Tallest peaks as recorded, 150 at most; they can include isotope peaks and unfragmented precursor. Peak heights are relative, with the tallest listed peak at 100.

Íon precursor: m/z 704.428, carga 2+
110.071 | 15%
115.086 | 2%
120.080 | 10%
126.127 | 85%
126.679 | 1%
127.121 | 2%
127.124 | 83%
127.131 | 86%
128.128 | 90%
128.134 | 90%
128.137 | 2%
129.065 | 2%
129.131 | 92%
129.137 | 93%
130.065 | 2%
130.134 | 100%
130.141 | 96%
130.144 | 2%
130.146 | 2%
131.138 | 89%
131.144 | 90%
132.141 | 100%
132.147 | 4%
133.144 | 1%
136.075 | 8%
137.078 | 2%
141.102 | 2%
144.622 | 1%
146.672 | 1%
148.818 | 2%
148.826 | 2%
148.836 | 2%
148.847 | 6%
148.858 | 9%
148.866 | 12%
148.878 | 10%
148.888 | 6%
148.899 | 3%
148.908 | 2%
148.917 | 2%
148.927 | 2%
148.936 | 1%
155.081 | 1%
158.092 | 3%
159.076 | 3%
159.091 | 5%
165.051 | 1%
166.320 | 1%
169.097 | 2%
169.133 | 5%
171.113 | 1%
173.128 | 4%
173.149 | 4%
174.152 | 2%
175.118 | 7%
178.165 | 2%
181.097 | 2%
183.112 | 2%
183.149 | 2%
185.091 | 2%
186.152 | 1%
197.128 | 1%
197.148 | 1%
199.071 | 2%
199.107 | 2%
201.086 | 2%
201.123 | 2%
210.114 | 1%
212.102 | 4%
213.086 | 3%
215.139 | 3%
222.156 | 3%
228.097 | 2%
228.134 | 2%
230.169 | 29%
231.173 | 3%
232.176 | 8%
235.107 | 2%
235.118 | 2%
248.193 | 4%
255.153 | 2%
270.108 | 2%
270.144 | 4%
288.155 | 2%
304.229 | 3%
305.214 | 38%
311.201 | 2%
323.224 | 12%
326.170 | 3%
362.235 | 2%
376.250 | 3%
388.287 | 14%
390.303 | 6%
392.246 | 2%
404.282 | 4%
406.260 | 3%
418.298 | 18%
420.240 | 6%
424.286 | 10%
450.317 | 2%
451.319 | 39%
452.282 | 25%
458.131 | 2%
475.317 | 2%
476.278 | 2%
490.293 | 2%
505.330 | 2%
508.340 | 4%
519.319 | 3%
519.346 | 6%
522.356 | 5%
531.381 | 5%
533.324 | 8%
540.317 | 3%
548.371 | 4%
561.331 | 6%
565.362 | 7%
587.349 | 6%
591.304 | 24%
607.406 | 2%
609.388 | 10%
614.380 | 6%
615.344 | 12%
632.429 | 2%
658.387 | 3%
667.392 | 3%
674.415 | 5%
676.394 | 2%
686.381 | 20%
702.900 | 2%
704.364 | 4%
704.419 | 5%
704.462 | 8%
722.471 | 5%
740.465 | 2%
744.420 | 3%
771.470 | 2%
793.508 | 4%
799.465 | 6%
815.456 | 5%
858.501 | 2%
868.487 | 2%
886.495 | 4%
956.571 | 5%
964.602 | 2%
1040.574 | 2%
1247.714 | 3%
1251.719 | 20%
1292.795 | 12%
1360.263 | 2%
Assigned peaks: 120.08 Imm-F, 126.13 reporter, 127.12 reporter, 127.12 reporter, 127.13 reporter, 128.13 reporter, 128.13 reporter, 128.14 reporter, 129.13 reporter, 129.14 reporter, 130.13 reporter, 130.14 reporter, 130.14 reporter, 130.15 reporter, 131.14 reporter, 131.14 reporter, 132.14 reporter, 132.15 reporter, 133.14 reporter, 136.08 Imm-Y, 137.08 Imm-Y isotope, 305.21 intact tag, 424.29 a1, 451.32 y1, 452.28 b1, 505.33 y2-NH3, 522.36 y2, 587.35 a2, 609.39 y3, 615.34 b2, 658.39 a3, 686.38 b3, 704.46 y4-H2O, 722.47 y4, 771.47 a4, 793.51 y5, 799.47 b4, 858.50 a5, 868.49 b5-H2O, 886.50 b5, 956.57 y6
First choice: [TMTpro]-FYALSAK[TMTpro] (prob. 99%)
Modified residues: a TMTpro tag on the N-terminus and a TMTpro tag on K7
Explained intensity: 74%
Cleavages seen: 6 of 6
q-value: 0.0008
From protein: Calreticulin (Calr, P14211)
Residues: 74-80
Organism: Mus musculus
Order taken from the database: none

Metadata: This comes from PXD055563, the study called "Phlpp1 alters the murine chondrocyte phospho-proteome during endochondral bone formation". Sample source (organism): Mus musculus. Recorded for this sample: material: chondrocytes; extract: total protein (unenriched); fraction: 11. Cleaved with trypsin. Which instrument? Orbitrap Fusion Lumos.